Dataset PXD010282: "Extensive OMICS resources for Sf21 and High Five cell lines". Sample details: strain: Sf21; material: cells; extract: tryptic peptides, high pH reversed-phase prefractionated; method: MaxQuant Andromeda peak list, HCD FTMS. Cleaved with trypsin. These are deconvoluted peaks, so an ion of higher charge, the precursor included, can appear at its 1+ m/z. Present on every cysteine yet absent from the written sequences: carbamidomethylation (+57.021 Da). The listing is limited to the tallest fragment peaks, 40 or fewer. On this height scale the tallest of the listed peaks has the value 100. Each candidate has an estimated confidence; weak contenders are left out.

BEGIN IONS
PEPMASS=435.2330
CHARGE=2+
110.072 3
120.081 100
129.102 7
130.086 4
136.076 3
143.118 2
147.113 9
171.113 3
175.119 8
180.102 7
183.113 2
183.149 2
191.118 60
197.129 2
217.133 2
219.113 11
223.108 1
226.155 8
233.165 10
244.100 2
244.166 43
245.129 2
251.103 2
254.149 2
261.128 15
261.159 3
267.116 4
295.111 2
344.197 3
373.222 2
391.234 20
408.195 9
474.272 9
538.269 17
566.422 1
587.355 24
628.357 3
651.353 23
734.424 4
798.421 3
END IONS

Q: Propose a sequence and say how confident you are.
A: AFIM(ox)FPK
Match confidence: very strong
Alternative assignments: none in contention

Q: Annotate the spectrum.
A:
120.081 → F immonium
191.118 → a2
244.166 → y2
587.355 → y5-CH4SO
651.353 → y5
391.234 → y3
538.269 → y4
261.128 → y4-NH3++
219.113 → b2
233.165 → FI-CO internal
408.195 → FIM(ox) internal
147.113 → y1
474.272 → y4-CH4SO
226.155 → y2-H2O
129.102 → y1-H2O
734.424 → y6-CH4SO
267.116 → M(ox)F-CO internal
130.086 → y1-NH3
798.421 → y6
261.159 → FI internal
245.129 → FP internal
373.222 → y3-H2O
295.111 → M(ox)F internal
217.133 → FP-CO internal

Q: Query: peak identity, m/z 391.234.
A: That peak, m/z 391.234, is y3: the last 3 residues (FPK), charge 1+.

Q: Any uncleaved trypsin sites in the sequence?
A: Missed sites: 0.